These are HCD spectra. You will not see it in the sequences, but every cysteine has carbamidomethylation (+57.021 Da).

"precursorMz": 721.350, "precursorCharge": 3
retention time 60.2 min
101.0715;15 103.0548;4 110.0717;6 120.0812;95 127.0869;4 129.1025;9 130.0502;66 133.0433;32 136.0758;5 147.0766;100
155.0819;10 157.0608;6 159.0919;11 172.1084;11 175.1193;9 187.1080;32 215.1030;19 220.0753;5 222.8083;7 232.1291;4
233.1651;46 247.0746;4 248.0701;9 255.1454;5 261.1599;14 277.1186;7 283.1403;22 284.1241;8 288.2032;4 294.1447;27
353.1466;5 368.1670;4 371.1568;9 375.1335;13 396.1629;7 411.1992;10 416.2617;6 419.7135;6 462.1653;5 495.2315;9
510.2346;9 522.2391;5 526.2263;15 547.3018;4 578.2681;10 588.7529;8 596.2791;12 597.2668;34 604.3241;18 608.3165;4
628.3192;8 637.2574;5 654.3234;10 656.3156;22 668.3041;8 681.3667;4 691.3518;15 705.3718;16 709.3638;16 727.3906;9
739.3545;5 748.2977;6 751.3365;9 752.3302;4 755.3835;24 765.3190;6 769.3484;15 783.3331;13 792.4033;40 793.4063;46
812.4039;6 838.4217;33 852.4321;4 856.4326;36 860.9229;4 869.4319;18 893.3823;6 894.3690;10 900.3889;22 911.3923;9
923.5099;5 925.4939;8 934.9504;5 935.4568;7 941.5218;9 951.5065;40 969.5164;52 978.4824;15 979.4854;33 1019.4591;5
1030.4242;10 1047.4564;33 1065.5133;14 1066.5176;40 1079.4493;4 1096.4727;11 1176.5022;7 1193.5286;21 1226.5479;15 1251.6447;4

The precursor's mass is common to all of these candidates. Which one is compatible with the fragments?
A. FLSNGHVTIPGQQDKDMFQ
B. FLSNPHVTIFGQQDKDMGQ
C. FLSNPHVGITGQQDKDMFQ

A, sequence FLSNGHVTIPGQQDKDMFQ. Matched ions (b and y): 16 for A, 3 for B and 11 for C.

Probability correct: 99%
Assignments: 101.0715 imm Q, 110.0717 imm H, 120.0812 imm F, 127.0869 internal PG-CO, 130.0502 y1-NH3, 147.0766 y1, 155.0819 internal PG, 233.1651 a2, 247.0746 internal DM, 261.1599 b2, 277.1186 y2-NH3, 283.1403 internal PGQ, 294.1447 y2, 396.1629 internal SNGH, 411.1992 internal PGQQ, 419.7135 b8-H2O^2, 522.2391 internal KDMF, 526.2263 internal PGQQD, 588.7529 y10-NH3^2, 597.2668 y10^2, 628.3192 a6, 654.3234 internal PGQQDK, 656.3156 b6, 668.3041 y5, 727.3906 a7, 739.3545 b14-NH3^2, 755.3835 b7, 765.3190 y6-H2O, 783.3331 y6, 838.4217 b8-H2O, 856.4326 b8, 860.9229 b16-NH3^2, 869.4319 b16^2, 893.3823 y7-H2O, 894.3690 y7-NH3, 911.3923 y7, 934.9504 b17^2, 935.4568 b17^2 isotope, 941.5218 a9, 951.5065 b9-H2O, 969.5164 b9, 1079.4493 y9-NH3, 1096.4727 y9, 1176.5022 y10-NH3, 1193.5286 y10, 1251.6447 b12
Probably mixed in: DVCSWSTGMQLR/2 at m/z 720.32, with 175.1193 y1, 215.1030 b2, 288.2032 y2, 375.1335 b3, 416.2617 y3, 462.1653 b4, 547.3018 y4, 604.3241 y5, 705.3718 y6, 792.4033 y7, 978.4824 y8, 1065.5133 y9